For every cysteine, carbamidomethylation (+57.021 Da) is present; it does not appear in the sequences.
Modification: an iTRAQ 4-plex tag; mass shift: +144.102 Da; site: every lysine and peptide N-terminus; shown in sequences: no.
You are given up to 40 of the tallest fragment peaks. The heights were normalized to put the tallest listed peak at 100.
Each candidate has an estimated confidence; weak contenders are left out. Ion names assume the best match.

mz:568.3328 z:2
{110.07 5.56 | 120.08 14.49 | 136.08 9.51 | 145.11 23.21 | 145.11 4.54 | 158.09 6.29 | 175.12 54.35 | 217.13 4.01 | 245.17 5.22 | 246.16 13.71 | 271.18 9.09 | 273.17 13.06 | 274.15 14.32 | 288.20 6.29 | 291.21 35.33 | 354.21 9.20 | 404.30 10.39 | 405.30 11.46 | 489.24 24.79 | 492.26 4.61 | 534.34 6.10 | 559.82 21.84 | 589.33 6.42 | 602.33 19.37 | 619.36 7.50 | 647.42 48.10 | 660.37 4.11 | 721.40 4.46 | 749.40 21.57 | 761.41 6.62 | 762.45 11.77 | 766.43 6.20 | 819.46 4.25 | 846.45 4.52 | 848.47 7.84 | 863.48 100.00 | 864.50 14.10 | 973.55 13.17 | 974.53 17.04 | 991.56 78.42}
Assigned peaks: 175.12 is y1; 288.20 is y2; 534.34 is y4; 647.42 is y5; 762.45 is y6; 273.17 is b1; 489.24 is b3; 602.33 is b4; 749.40 is b5; 848.47 is b6; 158.09 is y1-NH3; 271.18 is y2-NH3; 245.17 is a1; 721.40 is a5; 559.82 is parent-NH3^2+; 120.08 is F immonium; 145.11 is whole tag
Call: QTDLFVLR (very strong, 99%)
Modified residues: only the fixed ones
Elemental formula: C49[13C]3H86N13[15N]O14
Precursor mass error: -0.7 ppm
Share of listed intensity explained: 44%
Backbone bonds with an ion: 7 of 7
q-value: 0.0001
Protein: T-cell immunomodulatory protein (Itfg1, Q99KW9)
Measured neutral mass: 1134.651 Da
Stretches of unproven order: none

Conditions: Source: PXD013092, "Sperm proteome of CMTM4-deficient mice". Organism(s): Mus musculus. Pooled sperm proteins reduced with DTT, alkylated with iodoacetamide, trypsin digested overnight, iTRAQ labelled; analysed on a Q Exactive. Sample conditions: material: sperm; itraq mix: Cmtm4 knockout and wild type. Proteins were proteolysed with trypsin. Instrument: Q Exactive.